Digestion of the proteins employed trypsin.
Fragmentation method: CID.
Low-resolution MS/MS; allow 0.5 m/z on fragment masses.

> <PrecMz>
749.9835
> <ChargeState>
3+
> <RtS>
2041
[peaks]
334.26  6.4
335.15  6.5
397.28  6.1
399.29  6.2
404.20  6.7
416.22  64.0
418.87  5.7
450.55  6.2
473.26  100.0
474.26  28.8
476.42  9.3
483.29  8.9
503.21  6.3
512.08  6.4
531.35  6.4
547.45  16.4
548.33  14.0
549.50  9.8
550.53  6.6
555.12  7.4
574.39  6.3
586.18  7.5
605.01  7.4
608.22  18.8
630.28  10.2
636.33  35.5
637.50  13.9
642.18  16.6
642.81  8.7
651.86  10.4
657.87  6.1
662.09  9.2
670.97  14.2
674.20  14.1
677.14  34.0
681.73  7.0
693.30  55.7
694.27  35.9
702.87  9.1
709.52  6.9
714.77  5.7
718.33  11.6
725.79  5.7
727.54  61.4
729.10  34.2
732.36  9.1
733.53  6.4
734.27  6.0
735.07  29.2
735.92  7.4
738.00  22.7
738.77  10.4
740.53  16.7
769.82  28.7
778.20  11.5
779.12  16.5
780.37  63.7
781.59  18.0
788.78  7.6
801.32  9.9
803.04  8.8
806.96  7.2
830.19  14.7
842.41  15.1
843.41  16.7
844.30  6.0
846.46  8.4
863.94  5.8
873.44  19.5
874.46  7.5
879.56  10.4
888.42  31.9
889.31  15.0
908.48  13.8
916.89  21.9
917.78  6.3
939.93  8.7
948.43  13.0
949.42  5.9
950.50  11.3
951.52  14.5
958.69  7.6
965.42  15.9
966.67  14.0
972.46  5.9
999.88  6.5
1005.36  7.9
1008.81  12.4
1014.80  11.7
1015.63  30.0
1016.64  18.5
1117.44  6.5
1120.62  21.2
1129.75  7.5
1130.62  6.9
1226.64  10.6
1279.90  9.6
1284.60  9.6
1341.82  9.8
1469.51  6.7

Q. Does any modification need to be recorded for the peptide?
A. Modifications to report: none.

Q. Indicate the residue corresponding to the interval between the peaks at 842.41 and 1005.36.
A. The gap is 162.95, which matches tyrosine (Y), residue mass 163.06.

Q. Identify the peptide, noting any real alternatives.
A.
  HGSYGPQDYDYGQSGYGPSGR | 0.99

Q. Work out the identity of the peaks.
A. 399.29 (y(4)-NH3) | 416.22 (y(4)) | 473.26 (y(5)) | 474.26 (y(5) iso1) | 483.29 (y(10)++) | 503.21 (b(9)++) | 636.33 (y(6)) | 637.50 (y(6) iso1) | 642.18 (b(11)++) | 670.97 (b(12)++) | 693.30 (y(7)) | 725.79 (b(13)-H2O++) | 735.07 (b(13)++) | 778.20 (b(14)++) | 780.37 (y(8)) | 806.96 (b(15)++) | 842.41 (b(8)) | 879.56 (b(16)-H2O++) | 888.42 (b(16)++) | 908.48 (y(9)) | 916.89 (b(17)++) | 948.43 (y(10)-NH3) | 949.42 (y(10)-NH3 iso1) | 965.42 (y(10) or b(18)++) | 999.88 (b(19)-H2O++) | 1005.36 (b(9)) | 1008.81 (b(19)++)